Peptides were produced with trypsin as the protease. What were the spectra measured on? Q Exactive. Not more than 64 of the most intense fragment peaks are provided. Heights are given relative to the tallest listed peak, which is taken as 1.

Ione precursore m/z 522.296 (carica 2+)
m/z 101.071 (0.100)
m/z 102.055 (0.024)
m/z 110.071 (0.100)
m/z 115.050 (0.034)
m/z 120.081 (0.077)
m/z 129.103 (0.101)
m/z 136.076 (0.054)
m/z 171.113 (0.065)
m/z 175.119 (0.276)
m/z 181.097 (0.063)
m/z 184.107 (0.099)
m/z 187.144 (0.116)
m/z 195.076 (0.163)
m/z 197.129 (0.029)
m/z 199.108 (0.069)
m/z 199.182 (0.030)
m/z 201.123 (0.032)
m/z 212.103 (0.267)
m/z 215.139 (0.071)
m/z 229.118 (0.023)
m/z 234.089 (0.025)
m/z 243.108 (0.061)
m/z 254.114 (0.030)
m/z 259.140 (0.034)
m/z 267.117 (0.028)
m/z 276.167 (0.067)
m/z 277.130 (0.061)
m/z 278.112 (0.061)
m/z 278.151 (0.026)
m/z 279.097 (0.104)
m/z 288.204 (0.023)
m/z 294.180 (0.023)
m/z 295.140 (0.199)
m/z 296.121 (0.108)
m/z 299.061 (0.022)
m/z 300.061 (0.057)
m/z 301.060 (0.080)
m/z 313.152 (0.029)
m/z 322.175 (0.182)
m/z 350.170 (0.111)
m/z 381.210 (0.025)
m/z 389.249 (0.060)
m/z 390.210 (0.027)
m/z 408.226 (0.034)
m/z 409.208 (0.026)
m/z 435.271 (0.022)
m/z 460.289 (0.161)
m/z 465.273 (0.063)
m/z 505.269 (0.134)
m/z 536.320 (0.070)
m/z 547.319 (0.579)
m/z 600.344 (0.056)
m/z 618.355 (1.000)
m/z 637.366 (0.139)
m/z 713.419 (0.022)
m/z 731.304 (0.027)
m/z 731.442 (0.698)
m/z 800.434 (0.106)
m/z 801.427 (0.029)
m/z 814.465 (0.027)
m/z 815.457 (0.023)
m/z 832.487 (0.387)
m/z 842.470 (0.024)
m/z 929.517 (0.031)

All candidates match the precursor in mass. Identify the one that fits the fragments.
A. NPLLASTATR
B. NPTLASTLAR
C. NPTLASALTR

The answer is C.

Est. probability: 0.99
Explained peaks: 171.113 (PT-CO internal); 175.119 (y1); 181.097 (PT-H2O internal); 184.107 (a2); 187.144 (TL-CO internal); 195.076 (b2-NH3); 197.129 (TL-H2O internal); 199.108 (PT internal); 212.103 (b2); 215.139 (TL internal); 259.140 (y2-NH3); 276.167 (y2); 295.140 (b3-H2O); 296.121 (b3-NH3); 313.152 (b3); 389.249 (y3); 408.226 (b4-H2O); 409.208 (b4-NH3); 460.289 (y4); 465.273 (y9^2); 547.319 (y5); 600.344 (y6-H2O); 618.355 (y6); 731.442 (y7); 815.457 (y8-NH3); 832.487 (y8)